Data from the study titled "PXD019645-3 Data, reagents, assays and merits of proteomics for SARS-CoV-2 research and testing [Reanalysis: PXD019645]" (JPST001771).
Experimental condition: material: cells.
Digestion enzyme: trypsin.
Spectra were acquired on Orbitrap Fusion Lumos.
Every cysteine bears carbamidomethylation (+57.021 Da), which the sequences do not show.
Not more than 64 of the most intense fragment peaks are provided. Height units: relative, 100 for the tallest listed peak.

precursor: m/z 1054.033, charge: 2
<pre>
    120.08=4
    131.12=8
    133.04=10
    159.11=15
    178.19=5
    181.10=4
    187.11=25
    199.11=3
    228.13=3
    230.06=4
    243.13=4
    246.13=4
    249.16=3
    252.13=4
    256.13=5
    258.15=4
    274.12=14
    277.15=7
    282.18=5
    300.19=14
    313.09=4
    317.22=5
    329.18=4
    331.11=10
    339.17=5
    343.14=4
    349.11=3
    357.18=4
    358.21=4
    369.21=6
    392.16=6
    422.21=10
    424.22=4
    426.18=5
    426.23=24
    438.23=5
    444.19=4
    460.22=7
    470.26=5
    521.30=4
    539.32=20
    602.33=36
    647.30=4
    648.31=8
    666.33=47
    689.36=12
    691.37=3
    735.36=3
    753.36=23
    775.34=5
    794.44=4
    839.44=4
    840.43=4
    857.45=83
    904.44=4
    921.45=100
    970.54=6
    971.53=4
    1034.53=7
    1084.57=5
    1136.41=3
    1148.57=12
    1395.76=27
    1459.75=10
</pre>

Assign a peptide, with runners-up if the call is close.
1. SVLCSTPTINIPASPFM(ox)QK [0.99]

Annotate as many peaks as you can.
{"120.08": "immonium F", "133.04": "immonium C(cam)", "159.11": "a2", "181.10": "int(TP-H2O)", "187.11": "b2", "199.11": "int(TP)", "228.13": "int(IN)", "246.13": "int(LC-CO)", "256.13": "int(PAS)", "258.15": "y2-NH3", "274.12": "int(LC)", "282.18": "b3-H2O", "300.19": "b3", "329.18": "int(TIN)", "358.21": "y3-CH4SO", "369.21": "int(IPAS)", "392.16": "int(PFM(ox))", "422.21": "y3", "426.23": "int(PTIN)", "460.22": "b4", "539.32": "int(PTINI)", "602.33": "y5-CH4SO", "666.33": "y5", "689.36": "y6-CH4SO", "753.36": "y6", "857.45": "y8-CH4SO", "904.44": "y16²⁺", "921.45": "y8", "1034.53": "y9", "1084.57": "y10-CH4SO", "1148.57": "y10", "1395.76": "y13-CH4SO", "1459.75": "y13"}

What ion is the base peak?
The peak at m/z 921.45 comes from y8, that is, the last 8 residues (PASPFMQK), charge 1+.